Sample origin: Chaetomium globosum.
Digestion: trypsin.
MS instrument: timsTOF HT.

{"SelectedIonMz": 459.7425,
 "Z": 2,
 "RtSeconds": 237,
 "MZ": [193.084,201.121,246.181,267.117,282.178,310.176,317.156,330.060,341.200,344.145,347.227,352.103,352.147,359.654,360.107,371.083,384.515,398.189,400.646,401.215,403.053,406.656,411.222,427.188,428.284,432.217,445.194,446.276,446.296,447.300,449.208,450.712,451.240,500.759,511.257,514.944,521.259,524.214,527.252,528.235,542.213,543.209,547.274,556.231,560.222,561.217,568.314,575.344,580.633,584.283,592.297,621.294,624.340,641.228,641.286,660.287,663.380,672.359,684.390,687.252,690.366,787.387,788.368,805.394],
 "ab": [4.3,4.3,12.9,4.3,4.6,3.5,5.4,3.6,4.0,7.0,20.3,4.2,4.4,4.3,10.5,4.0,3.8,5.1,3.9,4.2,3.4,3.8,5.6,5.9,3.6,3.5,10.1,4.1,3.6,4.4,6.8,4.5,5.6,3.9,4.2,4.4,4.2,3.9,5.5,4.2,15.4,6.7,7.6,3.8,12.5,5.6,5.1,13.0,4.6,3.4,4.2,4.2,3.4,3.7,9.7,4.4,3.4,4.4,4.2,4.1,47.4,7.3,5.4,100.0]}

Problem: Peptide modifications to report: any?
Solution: Nope.

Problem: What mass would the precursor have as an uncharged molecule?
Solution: Using (m/z − 1.00728) × 2, the mass is 917.470 Da.

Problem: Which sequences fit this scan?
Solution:
  LDDTDLVK [almost certain]

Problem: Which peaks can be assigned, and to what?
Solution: 201.12 is a2, 246.18 is y2, 344.15 is b3, 445.19 is b4, 542.21 is b5-H2O, 560.22 is b5, 575.34 is y5, 672.36 is y6-H2O, 690.37 is y6, 787.39 is y7-H2O, 788.37 is y7-NH3, 805.39 is y7

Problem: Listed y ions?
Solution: y2, y5, y6 and y7.